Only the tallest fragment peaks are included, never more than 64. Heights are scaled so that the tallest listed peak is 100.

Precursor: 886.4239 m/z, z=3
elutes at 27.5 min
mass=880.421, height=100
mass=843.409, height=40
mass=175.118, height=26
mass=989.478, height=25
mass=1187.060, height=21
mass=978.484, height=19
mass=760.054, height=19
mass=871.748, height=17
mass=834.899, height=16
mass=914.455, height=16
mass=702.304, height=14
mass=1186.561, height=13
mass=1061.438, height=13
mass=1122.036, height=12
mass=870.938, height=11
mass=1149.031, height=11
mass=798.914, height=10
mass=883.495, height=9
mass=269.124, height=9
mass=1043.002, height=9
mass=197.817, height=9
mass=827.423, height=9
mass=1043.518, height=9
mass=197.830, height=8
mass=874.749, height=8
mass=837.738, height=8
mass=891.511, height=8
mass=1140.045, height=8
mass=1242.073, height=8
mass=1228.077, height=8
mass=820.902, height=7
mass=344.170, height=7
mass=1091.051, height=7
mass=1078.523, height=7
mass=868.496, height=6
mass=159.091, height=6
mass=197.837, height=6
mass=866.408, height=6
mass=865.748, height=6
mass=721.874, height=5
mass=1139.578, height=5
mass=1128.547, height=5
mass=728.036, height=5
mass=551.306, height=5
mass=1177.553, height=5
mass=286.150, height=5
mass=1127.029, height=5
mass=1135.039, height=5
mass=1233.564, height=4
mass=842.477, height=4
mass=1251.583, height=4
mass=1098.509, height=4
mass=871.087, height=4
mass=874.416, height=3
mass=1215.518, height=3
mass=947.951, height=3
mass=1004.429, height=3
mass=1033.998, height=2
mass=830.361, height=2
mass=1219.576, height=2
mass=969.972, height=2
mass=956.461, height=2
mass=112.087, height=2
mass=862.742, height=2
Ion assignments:
y1 +R 175.12
y8 989.48
y12^2 721.87
y14^2 +PG 798.91
y15^2 +G 827.42
y16^2 +S 870.94
y17^2 +S 914.46
y18^2 +Q 978.48
y19^2 +E 1043.00
y20^2 +A 1078.52
y21^2 +S 1122.04
y22^2 +E 1186.56
y23^3 +R 843.41
b2 +ER 286.15
b6 702.30
b7 +Q 830.36
b9 +SS 1004.43
b10 +G 1061.44
b12 +PG 1215.52
b16^2 834.90
b21^2 1098.51
b22^2 +T 1149.03
b23^2 +W 1242.07
y2-NH3 344.17
y7-H2O 874.42
y9-NH3 1128.55
y18-NH3^2 969.97
y19-H2O^2 1034.00
y22-H2O^2 1177.55
b2-NH3 269.12
b23-NH3^2 1233.56
precursor-H2O^3 880.42
immonium R-NH3 112.09
immonium W 159.09
y22^2 iso1 1187.06
Hits:
1. ERESAEQSSGPGPSLRPQNSTTWR	99%
Mods: none
Elemental formula: C109H173N37O41
Precursor error: -3.4 ppm
Intensity explained: 70%
Bonds covered: 15 of 23
Protein: Protein PRRC2A (PRRC2A, P48634)
Species: Homo sapiens
Observed mass: 2656.250 Da
Order not shown by the fragments: P11-G12, P13-R16, P17-T21

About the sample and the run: Species sampled: Homo sapiens. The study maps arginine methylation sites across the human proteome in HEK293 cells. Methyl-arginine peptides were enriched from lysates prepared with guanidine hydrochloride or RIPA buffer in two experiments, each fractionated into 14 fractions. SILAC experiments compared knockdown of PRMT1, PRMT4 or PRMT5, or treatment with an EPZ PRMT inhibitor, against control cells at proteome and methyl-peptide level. Sample conditions: strain: HEK293; material: cells; extract: total proteome; method: SILAC labelling; fraction: 12. The digestion used trypsin. Fragmentation by HCD.